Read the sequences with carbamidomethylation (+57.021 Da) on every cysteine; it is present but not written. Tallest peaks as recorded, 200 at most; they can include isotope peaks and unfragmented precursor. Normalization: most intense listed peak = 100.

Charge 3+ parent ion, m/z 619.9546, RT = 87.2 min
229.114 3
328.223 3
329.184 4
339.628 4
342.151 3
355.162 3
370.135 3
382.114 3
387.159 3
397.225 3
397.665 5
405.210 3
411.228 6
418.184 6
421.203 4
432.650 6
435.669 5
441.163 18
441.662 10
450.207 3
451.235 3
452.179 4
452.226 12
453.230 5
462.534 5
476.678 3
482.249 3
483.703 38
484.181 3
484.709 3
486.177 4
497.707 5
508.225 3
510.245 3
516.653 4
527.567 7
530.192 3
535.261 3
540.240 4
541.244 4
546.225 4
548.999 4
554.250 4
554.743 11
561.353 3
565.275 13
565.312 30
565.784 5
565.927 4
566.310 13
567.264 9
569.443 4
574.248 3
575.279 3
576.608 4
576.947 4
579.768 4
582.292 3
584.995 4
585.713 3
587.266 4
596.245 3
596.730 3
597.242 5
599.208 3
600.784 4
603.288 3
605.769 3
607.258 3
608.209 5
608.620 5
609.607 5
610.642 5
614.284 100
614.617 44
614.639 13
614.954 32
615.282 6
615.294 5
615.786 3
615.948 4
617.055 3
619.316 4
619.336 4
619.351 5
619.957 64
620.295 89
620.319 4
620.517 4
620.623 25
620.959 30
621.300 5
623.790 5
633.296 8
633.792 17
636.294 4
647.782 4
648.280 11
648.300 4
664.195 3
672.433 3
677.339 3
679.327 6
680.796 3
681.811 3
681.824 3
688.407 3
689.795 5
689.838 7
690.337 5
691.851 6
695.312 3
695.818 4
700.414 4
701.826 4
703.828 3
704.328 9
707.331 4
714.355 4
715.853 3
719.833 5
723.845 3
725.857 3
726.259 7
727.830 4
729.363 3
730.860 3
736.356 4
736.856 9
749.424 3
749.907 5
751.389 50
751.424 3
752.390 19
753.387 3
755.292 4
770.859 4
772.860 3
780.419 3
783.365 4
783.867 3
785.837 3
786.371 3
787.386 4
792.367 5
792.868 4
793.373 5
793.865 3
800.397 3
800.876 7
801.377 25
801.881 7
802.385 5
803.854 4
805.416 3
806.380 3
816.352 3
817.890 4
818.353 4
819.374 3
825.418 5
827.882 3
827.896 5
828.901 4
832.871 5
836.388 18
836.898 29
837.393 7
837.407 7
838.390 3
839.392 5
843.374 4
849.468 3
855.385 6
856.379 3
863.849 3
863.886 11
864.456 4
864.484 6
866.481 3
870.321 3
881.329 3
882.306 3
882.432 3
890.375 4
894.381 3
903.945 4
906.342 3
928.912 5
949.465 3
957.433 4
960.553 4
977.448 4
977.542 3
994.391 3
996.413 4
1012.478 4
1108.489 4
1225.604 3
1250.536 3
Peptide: none found

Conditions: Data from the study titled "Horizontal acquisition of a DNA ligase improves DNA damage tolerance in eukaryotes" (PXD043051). The specimen is from Adineta vaga. Sample details: material: whole animal soluble protein extract. Digestion enzyme: trypsin. Which instrument? timsTOF Pro.